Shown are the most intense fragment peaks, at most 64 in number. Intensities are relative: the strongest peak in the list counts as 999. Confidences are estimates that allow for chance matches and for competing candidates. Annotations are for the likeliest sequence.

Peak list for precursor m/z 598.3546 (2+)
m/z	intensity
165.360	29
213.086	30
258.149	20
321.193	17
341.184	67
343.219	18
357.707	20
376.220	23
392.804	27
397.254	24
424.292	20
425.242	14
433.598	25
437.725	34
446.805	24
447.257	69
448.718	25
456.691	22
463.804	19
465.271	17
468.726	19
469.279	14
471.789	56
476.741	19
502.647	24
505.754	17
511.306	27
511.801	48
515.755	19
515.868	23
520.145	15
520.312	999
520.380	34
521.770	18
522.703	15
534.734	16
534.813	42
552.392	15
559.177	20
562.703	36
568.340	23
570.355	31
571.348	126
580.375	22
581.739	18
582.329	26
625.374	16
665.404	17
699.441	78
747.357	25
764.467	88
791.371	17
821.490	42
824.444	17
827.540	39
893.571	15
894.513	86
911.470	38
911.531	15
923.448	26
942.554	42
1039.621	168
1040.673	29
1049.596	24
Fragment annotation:
571.348	y5
699.441	y6
827.540	y7
942.554	y8
471.789	y8(2+)
1039.621	y9
520.312	y9(2+)
625.374	b6
821.490	b8
1049.596	b10
258.149	y2-18
511.306	y9-18(2+)
511.801	y9-17(2+)
213.086	int. PD
341.184	int. PDK
424.292	int. KPVV
425.242	int. PVVE
469.279	int. PDKK
665.404	int. PDKKPV
Peptide: GVPDKKPVVEK, secure, 99%
Precursor error: -2.2 ppm
Matched intensity: 61%
Cleavages seen: 7 of 10
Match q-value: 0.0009
Measured neutral mass: 1194.695 Da

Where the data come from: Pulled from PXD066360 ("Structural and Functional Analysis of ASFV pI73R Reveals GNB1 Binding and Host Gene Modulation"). Derived from Sus scrofa domesticus. The study characterises the African swine fever virus protein pI73R in wild boar lung cells. Cells overexpressing pI73R-GFP or GFP alone were compared by whole-proteome analysis, and GFP-trap affinity purification was used to map pI73R interactors in mock-infected and ASFV-infected cells. Experimental condition: strain: WSL (wild boar lung cell line); material: cells; genotype: overexpression of ASFV pI73R-GFP. Digestion of the proteins employed trypsin. Instrument = timsTOF Pro.